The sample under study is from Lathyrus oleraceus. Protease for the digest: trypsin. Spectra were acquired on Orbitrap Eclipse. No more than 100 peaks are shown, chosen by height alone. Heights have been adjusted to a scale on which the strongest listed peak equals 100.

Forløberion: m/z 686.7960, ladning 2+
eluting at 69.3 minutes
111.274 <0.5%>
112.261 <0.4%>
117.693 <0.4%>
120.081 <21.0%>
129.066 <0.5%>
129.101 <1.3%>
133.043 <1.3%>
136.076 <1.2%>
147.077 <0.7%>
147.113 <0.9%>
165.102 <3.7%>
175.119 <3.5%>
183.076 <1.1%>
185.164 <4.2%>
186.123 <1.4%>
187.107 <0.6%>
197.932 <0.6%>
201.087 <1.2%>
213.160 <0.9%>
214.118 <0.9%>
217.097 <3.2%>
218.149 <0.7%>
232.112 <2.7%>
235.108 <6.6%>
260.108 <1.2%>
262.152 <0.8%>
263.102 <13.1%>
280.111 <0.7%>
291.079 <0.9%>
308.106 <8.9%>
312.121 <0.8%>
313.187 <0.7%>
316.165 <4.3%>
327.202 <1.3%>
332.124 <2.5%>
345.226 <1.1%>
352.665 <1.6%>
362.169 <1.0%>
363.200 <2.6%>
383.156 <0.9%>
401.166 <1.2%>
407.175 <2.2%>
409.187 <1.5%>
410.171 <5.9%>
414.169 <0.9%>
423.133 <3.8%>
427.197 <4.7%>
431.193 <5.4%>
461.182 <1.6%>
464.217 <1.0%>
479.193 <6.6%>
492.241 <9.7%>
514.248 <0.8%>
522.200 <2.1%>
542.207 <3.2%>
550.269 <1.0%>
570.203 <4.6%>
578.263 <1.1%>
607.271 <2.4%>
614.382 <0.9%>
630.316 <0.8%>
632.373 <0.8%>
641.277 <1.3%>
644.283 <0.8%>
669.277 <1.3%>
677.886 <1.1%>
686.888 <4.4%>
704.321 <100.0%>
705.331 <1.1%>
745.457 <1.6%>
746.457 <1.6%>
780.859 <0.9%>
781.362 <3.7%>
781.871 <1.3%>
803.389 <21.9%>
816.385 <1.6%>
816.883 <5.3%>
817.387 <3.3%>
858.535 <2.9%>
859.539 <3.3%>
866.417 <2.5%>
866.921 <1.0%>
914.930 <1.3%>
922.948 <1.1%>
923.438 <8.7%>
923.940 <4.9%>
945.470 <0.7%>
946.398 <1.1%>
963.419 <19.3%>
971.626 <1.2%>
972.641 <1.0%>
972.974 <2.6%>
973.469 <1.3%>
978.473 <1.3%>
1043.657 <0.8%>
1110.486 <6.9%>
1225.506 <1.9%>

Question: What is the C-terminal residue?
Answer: Arginine (R).

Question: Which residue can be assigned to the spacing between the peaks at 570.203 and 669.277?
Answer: Observed difference: 99.074. Matching residue: valine (V). Residue mass: 99.068.

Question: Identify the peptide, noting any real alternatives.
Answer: FDFC(+57.02)VPDETSR, 99%

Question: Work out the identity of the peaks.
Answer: 704.321: y(6), 803.389: y(7), 120.081: F immonium, 963.419: y(8), 263.102: b(2), 492.241: y(4), 308.106: internal-FC(+57.02), 1110.486: y(9), 235.108: a(2), 410.171: b(3), 570.203: b(4), 423.133: internal-DFC(+57.02), 175.119: y(1), 542.207: a(4), 232.112: internal-C(+57.02)V-CO, 363.200: y(3), 607.271: y(5), 407.175: internal-FC(+57.02)V, 522.200: internal-DFC(+57.02)V, 1225.506: y(10), 352.665: y(6)++, 641.277: a(5), 669.277: b(5), 133.043: C(cam) immonium, 260.108: internal-C(+57.02)V, 946.398: y(8)-NH3, 262.152: y(2), 280.111: internal-FC(+57.02)-CO
Likely interfering peptide: EAEAILLDITRK (2+), giving 147.113: y(1), 201.087: b(2), 401.166: b(4), 514.248: b(5), 632.373: y(5), 745.457: y(6), 858.535: y(7), 971.626: y(8)